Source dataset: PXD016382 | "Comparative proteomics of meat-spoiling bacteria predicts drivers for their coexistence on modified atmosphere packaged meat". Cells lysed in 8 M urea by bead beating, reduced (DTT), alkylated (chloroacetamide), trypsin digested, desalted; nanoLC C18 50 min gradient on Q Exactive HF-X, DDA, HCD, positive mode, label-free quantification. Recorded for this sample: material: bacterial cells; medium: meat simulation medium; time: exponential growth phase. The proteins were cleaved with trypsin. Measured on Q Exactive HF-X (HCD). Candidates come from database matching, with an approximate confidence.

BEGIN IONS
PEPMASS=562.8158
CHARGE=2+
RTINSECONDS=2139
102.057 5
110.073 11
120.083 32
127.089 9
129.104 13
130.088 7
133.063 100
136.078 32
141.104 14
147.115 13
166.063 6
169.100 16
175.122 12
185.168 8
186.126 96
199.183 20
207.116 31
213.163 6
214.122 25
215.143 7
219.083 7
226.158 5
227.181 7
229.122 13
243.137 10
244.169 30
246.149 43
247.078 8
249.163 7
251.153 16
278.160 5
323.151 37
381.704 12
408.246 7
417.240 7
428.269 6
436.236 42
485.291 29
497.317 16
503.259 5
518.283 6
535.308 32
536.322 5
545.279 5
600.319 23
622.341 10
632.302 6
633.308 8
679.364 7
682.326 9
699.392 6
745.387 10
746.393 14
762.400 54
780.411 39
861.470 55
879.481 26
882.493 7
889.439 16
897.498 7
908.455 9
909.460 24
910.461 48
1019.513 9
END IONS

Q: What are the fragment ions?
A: {"133.06": "y1", "246.15": "y2", "323.15": "b3", "436.24": "b4", "535.31": "b5", "622.34": "b6", "679.36": "b7", "780.41": "b8", "879.48": "b9", "229.12": "y2-NH3", "518.28": "b5-NH3", "762.40": "b8-H2O", "381.70": "b8-H2O²⁺", "861.47": "b9-H2O", "185.17": "int. IV-CO", "213.16": "int. IV", "251.15": "int. HI", "110.07": "H immonium"}

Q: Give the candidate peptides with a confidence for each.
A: {"ANHIVSGTVIN": "99%"}

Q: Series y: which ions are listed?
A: y1 and y2.

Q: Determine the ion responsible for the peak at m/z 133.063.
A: m/z 133.063: y1, the last residue (N), charge 1+.